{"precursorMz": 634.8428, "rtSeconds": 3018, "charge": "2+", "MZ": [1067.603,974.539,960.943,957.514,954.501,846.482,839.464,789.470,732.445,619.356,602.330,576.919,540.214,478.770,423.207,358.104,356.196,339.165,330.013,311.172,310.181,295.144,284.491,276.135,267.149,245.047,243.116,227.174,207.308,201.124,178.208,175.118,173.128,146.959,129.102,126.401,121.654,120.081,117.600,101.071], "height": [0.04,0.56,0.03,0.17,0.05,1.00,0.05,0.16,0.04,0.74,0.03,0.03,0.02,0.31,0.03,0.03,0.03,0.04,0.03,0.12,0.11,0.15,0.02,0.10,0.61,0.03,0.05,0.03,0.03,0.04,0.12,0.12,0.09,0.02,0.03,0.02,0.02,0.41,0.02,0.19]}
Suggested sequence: FFQGGLPSFLR 99%
Calculated mass: 1267.6713 Da | Backbone bonds with an ion: 6 of 10 | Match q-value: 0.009
Fragment matches: 175.12 [y1], 619.36 [y5], 310.18 [y5++], 732.45 [y6], 789.47 [y7], 846.48 [y8], 974.54 [y9], 295.14 [b2], 423.21 [b3], 602.33 [y5-NH3], 957.51 [y9-NH3], 478.77 [y9-H2O++], 267.15 [a2], 276.14 [int. FQ], 101.07 [imm(Q)], 120.08 [imm(F)]

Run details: Experimental condition: run type: standard; material: synthetic tryptic peptide pool. Tandem mass spectra were obtained on Orbitrap Fusion ETD by means of HCD fragmentation. No biological sample was used; the peptides were synthesised.